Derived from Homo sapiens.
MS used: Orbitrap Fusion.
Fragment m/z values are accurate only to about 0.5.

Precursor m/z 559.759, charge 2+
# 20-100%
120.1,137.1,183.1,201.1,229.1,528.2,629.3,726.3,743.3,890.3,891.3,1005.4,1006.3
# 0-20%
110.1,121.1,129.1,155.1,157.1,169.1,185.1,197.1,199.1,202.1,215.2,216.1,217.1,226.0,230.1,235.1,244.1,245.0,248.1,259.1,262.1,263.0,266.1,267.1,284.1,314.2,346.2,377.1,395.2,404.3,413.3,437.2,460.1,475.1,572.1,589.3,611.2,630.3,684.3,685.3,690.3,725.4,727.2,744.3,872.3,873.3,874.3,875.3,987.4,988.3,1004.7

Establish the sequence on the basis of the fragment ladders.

At charge 2+, a precursor m/z of 559.759 gives a neutral mass of 1117.503 Da.

Beginning at water plus a proton (19.018), read the y ions from the C-terminus:
y ion 155.1: +136.1 = a stretch that the mass alone does not identify
y ion 284.1: +129.0 = E
y ion 413.3: +129.2 = E
y ion 528.2: +114.9 = D
y ion 629.3: +101.1 = T
y ion 743.3: +114.0 = N
y ion 890.3: +147.0 = F
y ion 1005.4: +115.1 = D
Difference between MH+ and the last y ion: 113.1 = L/I

The steps fix LDFNTDEE{136.1}, where a mass stands for residues that they leave open. L stands for leucine or isoleucine, which have the same mass.

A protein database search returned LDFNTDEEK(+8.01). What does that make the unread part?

Gap 136.1 -> K(+8.01) (136.109)
Its calculated mass is 1117.502 Da, and the precursor gives 1117.503.

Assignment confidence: 0.99
Ions assigned:
120.1  immonium F
137.1  y1-H2O
155.1  y1
201.1  a2
229.1  b2
266.1  y2-H2O
284.1  y2
395.2  y3-H2O
413.3  y3
528.2  y4
611.2  y5-H2O
629.3  y5
630.3  y5 M+1
725.4  y6-H2O
726.3  y6-NH3
727.2  y6-NH3 M+1
743.3  y6
744.3  y6 M+1
872.3  y7-H2O
873.3  y7-NH3
874.3  y7-NH3 M+1
890.3  y7
891.3  y7 M+1
987.4  y8-H2O
988.3  y8-NH3
1005.4  y8
1006.3  y8 M+1